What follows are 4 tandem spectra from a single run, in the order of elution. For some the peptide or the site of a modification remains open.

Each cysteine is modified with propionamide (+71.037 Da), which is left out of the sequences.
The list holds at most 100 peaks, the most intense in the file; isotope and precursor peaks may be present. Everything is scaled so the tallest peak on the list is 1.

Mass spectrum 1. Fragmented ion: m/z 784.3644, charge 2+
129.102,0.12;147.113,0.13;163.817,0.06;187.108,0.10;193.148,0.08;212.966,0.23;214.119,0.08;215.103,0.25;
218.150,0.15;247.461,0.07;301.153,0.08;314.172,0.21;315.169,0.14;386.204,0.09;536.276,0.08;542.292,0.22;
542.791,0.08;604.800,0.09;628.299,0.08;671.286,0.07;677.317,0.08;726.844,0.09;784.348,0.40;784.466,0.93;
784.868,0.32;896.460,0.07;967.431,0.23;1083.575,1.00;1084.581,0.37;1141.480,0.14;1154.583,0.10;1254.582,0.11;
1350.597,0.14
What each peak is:
| m/z | ion |
|---|---|
| 129.102 | y1-H2O |
| 147.113 | y1 |
| 187.108 | a2 |
| 215.103 | b2 |
| 218.150 | y2 |
| 314.172 | b3 |
| 315.169 | y3-H2O |
| 677.317 | y12++ |
| 726.844 | y13++ |
| 967.431 | y9 |
| 1141.480 | y10 |
| 1254.582 | y11 |
| 1350.597 | b12 |
First choice: DVVICPDASLEDAK + a sodium ion in place of a proton (+21.982 Da) (site open)
Est. probability: 90%
Runners-up: none in contention
Organism: Bos taurus

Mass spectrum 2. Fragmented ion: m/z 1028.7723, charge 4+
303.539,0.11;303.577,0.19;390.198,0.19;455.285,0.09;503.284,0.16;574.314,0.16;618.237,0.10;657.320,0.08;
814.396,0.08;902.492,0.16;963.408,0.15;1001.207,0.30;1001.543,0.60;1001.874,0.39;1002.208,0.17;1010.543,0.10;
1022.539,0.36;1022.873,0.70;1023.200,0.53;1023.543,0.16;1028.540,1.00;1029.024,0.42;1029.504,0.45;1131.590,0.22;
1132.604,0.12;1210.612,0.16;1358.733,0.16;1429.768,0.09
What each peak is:
| m/z | ion |
|---|---|
| 390.198 | y3 |
| 503.284 | y4 |
| 574.314 | y5 |
| 618.237 | internal PEDFE |
| 902.492 | y8 |
| 1131.590 | y10 |
| 1132.604 | y10 isotope |
| 1358.733 | y12 |
| 1429.768 | y13 |
First choice: IVPEDFETMLNSNINDLLM(+15.99)VTYLANLTQSQIALNEK via the M+1 peak
Est. probability: 25%
Runners-up: IVPEDFETM(+15.99)LNSNINDLLMVTYLANLTQSQIALNEK via the M+1 peak (25%); another sequence or form (50%)

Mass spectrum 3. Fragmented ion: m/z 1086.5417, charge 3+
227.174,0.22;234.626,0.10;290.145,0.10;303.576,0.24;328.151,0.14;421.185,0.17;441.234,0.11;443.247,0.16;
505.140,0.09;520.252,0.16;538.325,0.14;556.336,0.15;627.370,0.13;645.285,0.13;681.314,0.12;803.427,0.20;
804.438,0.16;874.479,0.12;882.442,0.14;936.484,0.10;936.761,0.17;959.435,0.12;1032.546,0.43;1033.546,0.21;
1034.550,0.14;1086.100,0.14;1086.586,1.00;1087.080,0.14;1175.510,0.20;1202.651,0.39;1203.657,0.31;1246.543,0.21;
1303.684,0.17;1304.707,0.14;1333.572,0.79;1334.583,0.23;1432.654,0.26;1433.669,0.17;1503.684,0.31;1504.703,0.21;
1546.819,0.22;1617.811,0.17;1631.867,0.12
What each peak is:
| m/z | ion |
|---|---|
| 290.145 | y2 |
| 421.185 | y3 |
| 443.247 | internal ETVL |
| 520.252 | y4 |
| 874.479 | y8 |
| 1032.546 | y10 |
| 1033.546 | y10 isotope |
| 1034.550 | y10 2nd isotope |
| 1202.651 | y12 |
| 1203.657 | y12 isotope |
| 1334.583 | b12-CH4SO |
First choice: SVCETVLM(+15.99)DFDALIQAQTGLGTAAVIVMDR via the M+3 peak
Est. probability: 55%
Runners-up: another sequence or form (45%)

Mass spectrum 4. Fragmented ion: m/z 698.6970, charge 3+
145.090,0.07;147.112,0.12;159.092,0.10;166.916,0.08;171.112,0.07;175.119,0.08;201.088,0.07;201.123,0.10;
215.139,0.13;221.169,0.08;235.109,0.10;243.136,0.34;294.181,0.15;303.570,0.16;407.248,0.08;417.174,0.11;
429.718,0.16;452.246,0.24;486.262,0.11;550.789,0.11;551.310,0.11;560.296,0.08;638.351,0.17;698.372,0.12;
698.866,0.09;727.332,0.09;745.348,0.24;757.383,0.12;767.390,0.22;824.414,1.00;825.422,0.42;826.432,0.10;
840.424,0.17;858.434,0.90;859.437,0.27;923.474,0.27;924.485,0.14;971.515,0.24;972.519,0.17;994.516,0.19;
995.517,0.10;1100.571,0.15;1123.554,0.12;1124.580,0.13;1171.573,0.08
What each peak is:
| m/z | ion |
|---|---|
| 147.112 | y1 |
| 171.112 | a2 |
| 201.088 | internal EA |
| 294.181 | y2 |
| 417.174 | internal PGFD |
| 452.246 | y4 |
| 551.310 | y5 |
| 638.351 | y6 |
| 727.332 | b8-H2O |
| 745.348 | b8 |
| 767.390 | y7 |
| 824.414 | y8 |
| 825.422 | y8 isotope |
| 826.432 | y8 2nd isotope |
| 840.424 | b9-H2O |
| 858.434 | b9 |
| 859.437 | b9 isotope |
| 923.474 | y9 |
| 924.485 | y9 isotope |
| 971.515 | b10 |
| 972.519 | b10 isotope |
| 994.516 | y10 |
| 995.517 | y10 isotope |
| 1100.571 | b11 |
| 1123.554 | y11 |
| 1171.573 | b12 |
First choice: TPGFDVAGIIEAVGESVSAFK
Est. probability: 98%
Runners-up: none in contention
Theoretical neutral mass: 2093.0681 Da
Organism: Bos taurus
Stretches of unproven order: T1-G8, S18-A19

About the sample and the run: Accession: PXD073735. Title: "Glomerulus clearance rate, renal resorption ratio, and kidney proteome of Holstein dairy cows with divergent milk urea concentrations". The origin of the sample is Bos taurus. Experimental condition: strain: German Holstein; material: kidney cortex and medulla; medium: total mixed ration, 15% crude protein. Enzyme: trypsin. Measured on Q Exactive HF.